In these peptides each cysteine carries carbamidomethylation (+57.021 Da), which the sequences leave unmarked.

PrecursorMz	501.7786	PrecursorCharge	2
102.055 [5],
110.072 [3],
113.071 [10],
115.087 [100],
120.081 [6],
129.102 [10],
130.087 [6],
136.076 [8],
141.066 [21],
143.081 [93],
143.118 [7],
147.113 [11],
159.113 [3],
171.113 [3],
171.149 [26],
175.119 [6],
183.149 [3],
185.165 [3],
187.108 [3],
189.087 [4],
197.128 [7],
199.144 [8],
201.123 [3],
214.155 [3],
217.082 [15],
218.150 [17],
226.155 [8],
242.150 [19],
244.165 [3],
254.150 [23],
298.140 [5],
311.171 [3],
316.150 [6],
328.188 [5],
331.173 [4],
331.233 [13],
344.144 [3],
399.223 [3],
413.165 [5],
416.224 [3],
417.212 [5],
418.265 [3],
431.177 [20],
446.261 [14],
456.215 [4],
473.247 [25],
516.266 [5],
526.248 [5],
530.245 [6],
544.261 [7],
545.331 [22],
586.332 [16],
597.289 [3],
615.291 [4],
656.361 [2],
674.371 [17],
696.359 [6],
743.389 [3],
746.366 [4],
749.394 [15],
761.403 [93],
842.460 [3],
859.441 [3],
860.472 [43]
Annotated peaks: y1 at 147.113 | y2 at 218.150 | y3 at 331.233 | y4 at 446.261 | y5 at 545.331 | y6 at 674.371 | y7 at 761.403 | y8 at 860.472 | b1 at 143.081 | b2 at 242.150 | y1-H2O at 129.102 | y1-NH3 at 130.087 | y2-NH3 at 201.123 | y6-H2O at 656.361 | y7-H2O at 743.389 | y8-H2O at 842.460 | b3-H2O at 311.171 | a1 at 115.087 | a2 at 214.155 | int. VS-CO at 159.113 | int. VS at 187.108 | int. SE-CO at 189.087 | int. SE at 217.082 | int. VSE-H2O at 298.140 | int. VSE at 316.150 | int. VDI at 328.188 | int. EVD at 344.144 | int. VDIA at 399.223 | int. SEVD at 431.177 | Imm-E at 102.055
Ranked matches: {"[Carbamyl]-VVSEVDIAK": "firm"}
Mods: carbamylation on the N-terminus
Theoretical neutral mass: 1001.5393 Da
Precursor mass error: +3.3 ppm
Bonds covered: 8 of 8
Source protein: Interferon-induced GTP-binding protein Mx1 (MX1, P20591)
Position in protein: 2-10
Order not shown by the fragments: none

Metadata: The sample was taken from Homo sapiens. Sample details: material: cell line; strain: KURAMOCHI. The peptides result from digestion with trypsin. Peptide fragmentation: HCD.